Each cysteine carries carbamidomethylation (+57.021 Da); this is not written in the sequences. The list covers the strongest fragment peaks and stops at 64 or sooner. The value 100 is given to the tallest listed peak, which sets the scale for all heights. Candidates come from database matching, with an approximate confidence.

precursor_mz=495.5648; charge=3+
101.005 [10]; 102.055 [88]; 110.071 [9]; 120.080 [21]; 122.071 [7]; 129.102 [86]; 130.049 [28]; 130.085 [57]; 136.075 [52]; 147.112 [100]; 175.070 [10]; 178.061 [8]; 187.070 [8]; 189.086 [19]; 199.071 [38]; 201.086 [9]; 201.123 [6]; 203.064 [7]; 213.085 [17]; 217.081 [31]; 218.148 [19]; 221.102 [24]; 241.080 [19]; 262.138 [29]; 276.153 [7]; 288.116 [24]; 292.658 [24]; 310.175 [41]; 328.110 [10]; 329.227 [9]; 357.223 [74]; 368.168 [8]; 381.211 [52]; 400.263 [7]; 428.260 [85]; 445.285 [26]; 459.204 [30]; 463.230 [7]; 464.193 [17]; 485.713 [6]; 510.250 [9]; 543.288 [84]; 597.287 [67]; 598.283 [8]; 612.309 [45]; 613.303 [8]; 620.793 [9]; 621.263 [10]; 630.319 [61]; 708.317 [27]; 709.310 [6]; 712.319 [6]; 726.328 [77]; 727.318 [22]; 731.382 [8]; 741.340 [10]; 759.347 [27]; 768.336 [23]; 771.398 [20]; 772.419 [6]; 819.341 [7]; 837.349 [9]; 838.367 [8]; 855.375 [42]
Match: RSIADSEESEAYK
Conf.: very strong, 99%
Elemental formula: C61H97N17O26; Precursor mass error: -4.4 ppm; Taxon: Homo sapiens; Residues the ladder does not order: R1-I3
Fragment annotation: y1 at 147.11, y2 at 310.18, y3 at 381.21, y4 at 510.25, y5 at 597.29, y6 at 726.33, y7 at 855.38, b3 at 357.22, b4 at 428.26, b5 at 543.29, b6 at 630.32, y1-H2O at 129.10, y1-NH3 at 130.09, y6-H2O at 708.32, b6-H2O at 612.31, a3 at 329.23, a4 at 400.26, int DS-CO at 175.07, int AD at 187.07, int SE-CO at 189.09, int SE-H2O at 199.07, int EA at 201.09, int SI at 201.12, int DS at 203.06, int SE at 217.08, int SEA at 288.12, immonium E at 102.06, immonium Y at 136.08

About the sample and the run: Sample species: Homo sapiens. Recorded for this sample: material: colorectal tissue, microdissected cells (FFPE); clinical group: adenoma. Peptides were produced with trypsin as the protease. Spectra were acquired by HCD fragmentation.